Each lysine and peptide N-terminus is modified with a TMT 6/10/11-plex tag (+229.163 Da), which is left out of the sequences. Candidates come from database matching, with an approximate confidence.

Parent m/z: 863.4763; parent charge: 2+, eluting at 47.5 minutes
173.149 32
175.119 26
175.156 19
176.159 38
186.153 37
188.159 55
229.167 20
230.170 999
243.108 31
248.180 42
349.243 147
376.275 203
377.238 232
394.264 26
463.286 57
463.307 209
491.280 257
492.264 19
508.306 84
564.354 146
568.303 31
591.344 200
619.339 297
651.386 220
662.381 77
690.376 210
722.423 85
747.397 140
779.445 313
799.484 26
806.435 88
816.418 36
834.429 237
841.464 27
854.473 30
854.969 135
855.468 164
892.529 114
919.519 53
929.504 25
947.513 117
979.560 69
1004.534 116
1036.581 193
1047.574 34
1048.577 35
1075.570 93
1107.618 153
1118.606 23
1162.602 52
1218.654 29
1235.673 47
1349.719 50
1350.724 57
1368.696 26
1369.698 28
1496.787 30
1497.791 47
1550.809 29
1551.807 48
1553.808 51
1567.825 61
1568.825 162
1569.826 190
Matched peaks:
m/z 376.275: y(1) +K
m/z 463.307: y(2) +S
m/z 564.354: y(3) +T
m/z 651.386: y(4) +S
m/z 722.423: y(5) +A
m/z 779.445: y(6) +G
m/z 892.529: y(7) +L
m/z 979.560: y(8) +S
m/z 1036.581: y(9) +G
m/z 1107.618: y(10) +A
m/z 1235.673: y(11) +Q
m/z 1349.719: y(12) +N
m/z 377.238: b(1) +F
m/z 491.280: b(2) +N
m/z 619.339: b(3) +Q
m/z 690.376: b(4) +A
m/z 747.397: b(5) +G
m/z 834.429: b(6) +S
m/z 947.513: b(7) +L
m/z 1004.534: b(8) +G
m/z 1075.570: b(9) +A
m/z 1162.602: b(10) +S
m/z 1218.654: y(11)-NH3
m/z 816.418: b(6)-H2O
m/z 929.504: b(7)-H2O
m/z 349.243: a(1)
m/z 463.286: a(2)
m/z 591.344: a(3)
m/z 662.381: a(4)
m/z 806.435: a(6)
m/z 919.519: a(7)
m/z 1047.574: a(9)
m/z 854.473: precursor-H2O^2
m/z 854.969: precursor-NH3^2
m/z 243.108: internal NQ
m/z 230.170: tag ion
m/z 855.468: precursor-NH3^2 iso1
m/z 1048.577: a(9) iso1
m/z 1350.724: y(12) iso1
Peptide: FNQAGSLGASTSK (firm)
PTMs: only the fixed ones
Elemental formula: C69[13C]8H126N18[15N]2O24
Precursor mass error: -4.8 ppm
Intensity explained: 83%
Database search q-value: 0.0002
Source protein: Peroxisomal biogenesis factor 3 (Pex3, Q9VUL8)
Position in protein: 301-313
Protein's organism: Drosophila melanogaster
Stretches of unproven order: none

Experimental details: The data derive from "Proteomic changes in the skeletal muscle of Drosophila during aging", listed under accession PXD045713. Organism(s): Drosophila melanogaster. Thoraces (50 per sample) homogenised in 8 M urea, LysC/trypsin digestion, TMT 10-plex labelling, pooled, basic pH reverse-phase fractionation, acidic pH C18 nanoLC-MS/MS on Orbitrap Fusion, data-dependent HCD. Sample details: run type: fraction series; strain: w1118; material: thorax (skeletal muscle), male; mixed conditions: age 1 week and 8 weeks; fraction: 1. The protein sample was treated with trypsin for digestion. Spectra were acquired by HCD fragmentation; the instrument was Orbitrap Fusion.